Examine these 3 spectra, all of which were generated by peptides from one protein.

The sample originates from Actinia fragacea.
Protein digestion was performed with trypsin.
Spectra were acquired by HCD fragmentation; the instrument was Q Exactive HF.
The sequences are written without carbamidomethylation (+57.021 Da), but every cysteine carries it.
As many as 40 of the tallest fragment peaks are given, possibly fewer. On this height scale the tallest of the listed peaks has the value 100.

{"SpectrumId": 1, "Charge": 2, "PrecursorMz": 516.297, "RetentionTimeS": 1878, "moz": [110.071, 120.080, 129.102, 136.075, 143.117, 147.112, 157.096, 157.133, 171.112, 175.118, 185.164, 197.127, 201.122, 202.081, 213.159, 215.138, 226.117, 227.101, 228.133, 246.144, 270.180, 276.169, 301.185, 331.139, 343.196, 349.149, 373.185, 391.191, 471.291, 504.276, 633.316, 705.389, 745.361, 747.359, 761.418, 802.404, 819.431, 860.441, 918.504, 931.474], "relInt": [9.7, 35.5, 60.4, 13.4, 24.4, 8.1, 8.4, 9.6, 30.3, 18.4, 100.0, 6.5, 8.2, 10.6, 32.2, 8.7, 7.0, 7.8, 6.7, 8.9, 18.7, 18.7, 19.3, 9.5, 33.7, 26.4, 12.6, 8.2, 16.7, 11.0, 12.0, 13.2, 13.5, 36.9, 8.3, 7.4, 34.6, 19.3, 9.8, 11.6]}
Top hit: IVNSFKPGAV
Match confidence: confident, 99%
Assignments: 120.080: immonium F, 171.112: y2-H2O+, 185.164: a2+, 213.159: b2+, 226.117: internal-PGA, 228.133: y3-H2O+, 246.144: y3+, 331.139: internal-NSF-H2O, 343.196: y4+, 349.149: internal-NSF, 471.291: y5+, 705.389: y7+, 802.404: y8-NH3+, 819.431: y8+, 918.504: y9+

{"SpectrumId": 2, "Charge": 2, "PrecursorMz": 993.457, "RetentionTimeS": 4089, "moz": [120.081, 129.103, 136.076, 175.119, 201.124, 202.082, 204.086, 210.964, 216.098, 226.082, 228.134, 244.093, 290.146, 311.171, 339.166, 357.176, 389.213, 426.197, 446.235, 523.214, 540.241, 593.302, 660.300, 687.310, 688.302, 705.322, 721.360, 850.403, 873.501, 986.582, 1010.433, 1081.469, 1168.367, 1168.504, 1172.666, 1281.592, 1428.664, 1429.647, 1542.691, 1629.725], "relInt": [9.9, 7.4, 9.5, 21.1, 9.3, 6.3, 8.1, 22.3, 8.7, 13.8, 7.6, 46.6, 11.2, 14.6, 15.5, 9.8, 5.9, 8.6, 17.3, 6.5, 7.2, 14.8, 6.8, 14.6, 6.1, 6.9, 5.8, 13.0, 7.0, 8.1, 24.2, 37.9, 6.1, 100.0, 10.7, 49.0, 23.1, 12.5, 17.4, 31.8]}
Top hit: ENISNFLSACEQFGVDR
Match confidence: confident, 99%
Assignments: 120.081: immonium F, 175.119: y1+, 201.124: internal-IS, 202.082: internal-SN, 216.098: a2+, 226.082: b2-H2O+, 228.134: internal-NI, 244.093: b2+, 290.146: y2+, 339.166: b3-H2O+, 357.176: b3+, 389.213: y3+, 426.197: b4-H2O+, 446.235: y4+, 540.241: b5-H2O+, 593.302: y5+, 687.310: b6-H2O+, 705.322: b6+, 721.360: y6+, 850.403: y7+, 1010.433: y8+, 1081.469: y9+, 1168.504: y10+, 1281.592: y11+, 1428.664: y12+, 1542.691: y13+, 1629.725: y14+

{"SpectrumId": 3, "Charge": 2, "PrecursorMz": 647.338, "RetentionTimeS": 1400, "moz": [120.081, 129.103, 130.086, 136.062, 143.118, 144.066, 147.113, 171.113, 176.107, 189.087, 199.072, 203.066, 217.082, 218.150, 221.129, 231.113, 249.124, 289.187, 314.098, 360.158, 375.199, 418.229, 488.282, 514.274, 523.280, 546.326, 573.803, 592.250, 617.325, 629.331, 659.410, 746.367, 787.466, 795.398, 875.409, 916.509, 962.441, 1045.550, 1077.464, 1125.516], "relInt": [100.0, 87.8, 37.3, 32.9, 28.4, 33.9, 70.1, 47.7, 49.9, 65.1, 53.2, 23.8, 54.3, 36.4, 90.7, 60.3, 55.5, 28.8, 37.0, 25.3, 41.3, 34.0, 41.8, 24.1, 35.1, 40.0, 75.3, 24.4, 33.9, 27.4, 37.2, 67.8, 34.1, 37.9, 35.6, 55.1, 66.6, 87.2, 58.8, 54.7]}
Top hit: FTEEQLKEAAK
Match confidence: confident, 99%
Assignments: 120.081: immonium F, 129.103: y1-H2O+, 130.086: y1-NH3+, 147.113: y1+, 218.150: y2+, 221.129: a2+, 231.113: b2-H2O+, 249.124: b2+, 289.187: y3+, 360.158: b3-H2O+, 418.229: y4+, 514.274: y9-H2O++, 523.280: y9++, 546.326: y5+, 573.803: y10++, 659.410: y6+, 787.466: y7+, 916.509: y8+, 1045.550: y9+

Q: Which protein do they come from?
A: Myophilin-like isoform X1 (LOC116302598, A0A6P8IMJ4, Actinia tenebrosa).

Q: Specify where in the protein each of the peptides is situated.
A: IVNSFKPGAV (68-77), ENISNFLSACEQFGVDR (91-107), FTEEQLKEAAK (158-168).

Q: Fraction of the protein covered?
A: Out of 171 residues, 38; that is 22%.